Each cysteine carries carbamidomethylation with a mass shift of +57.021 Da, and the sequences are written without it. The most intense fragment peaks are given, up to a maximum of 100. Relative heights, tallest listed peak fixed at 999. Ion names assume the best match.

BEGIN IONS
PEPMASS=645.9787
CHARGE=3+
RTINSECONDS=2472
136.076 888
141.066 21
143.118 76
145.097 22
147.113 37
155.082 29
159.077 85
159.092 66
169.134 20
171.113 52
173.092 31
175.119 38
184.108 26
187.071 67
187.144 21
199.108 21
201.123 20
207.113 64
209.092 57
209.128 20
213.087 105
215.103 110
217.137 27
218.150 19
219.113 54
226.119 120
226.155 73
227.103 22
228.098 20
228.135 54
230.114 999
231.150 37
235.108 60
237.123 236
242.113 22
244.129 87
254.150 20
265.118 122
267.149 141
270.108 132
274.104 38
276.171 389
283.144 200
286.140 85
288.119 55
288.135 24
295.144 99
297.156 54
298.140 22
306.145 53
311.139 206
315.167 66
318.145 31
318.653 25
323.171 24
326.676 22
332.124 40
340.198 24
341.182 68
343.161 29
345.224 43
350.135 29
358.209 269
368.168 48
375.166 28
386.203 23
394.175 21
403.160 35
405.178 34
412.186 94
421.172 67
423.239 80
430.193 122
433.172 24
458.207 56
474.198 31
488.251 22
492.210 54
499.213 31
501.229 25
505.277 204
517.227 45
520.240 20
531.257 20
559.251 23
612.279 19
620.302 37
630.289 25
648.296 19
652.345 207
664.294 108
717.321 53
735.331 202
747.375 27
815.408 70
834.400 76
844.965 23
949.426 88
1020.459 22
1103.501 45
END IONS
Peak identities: y2 +PN 230.114; y3 +K 358.209; y4 +F 505.277; y5 +F 652.345; y5++ 326.676; y6 +Y 815.408; b2 +DK 244.129; b3 +A 315.167; b4 +D 430.193; b5 +S 517.227; b6 +F 664.294; b7 +A 735.331; b7++ 368.168; b8 +V 834.400; b9 +D 949.426; b10 +A 1020.459; y2-NH3 213.087; y3-H2O 340.198; y3-NH3 341.182; y4-NH3 488.251; b2-H2O 226.119; b2-NH3 227.103; b3-H2O 297.156; b3-NH3 298.140; b4-H2O 412.186; b5-H2O 499.213; b7-H2O 717.321; b11-H2O 1103.501; internal-AV-CO 143.118; internal-AT-CO 145.097; internal-AT-H2O 155.082; internal-AD-CO 159.077; internal-AV 171.113; internal-AT 173.092; internal-AD 187.071; internal-SF-CO 207.113; internal-VD 215.103; internal-FA 219.113; internal-KP 226.155; internal-SF 235.108; internal-TY-CO 237.123; internal-TY 265.118; internal-FF-CO 267.149; internal-DAT-H2O 270.108; internal-ADS 274.104; internal-FK 276.171; internal-YF-CO 283.144; internal-AVD 286.140; internal-DAT 288.119; internal-SFA-H2O 288.135; internal-FF 295.144; internal-SFA 306.145; internal-YF 311.139; internal-DSF-H2O 332.124; internal-DSF 350.135; internal-ADSF 421.172; internal-FFK 423.239; internal-YFF 458.207; internal-TYFF 559.251; immonium Y 136.076
Putative IDs:
* DKADSFAVDATYFFKPN, 0.99
Mods: none
Chemical formula: C90H126N20O28
Precursor error: +4.8 ppm
Share of listed intensity explained: 86%
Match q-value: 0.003
From protein: Major outer membrane protein OmpU (ompU, Q8GD13)
Cleavage: one end was not made by the enzyme

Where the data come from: Taxonomy: Vibrio anguillarum. The digesting enzyme was trypsin. Instrument: Q Exactive, HCD.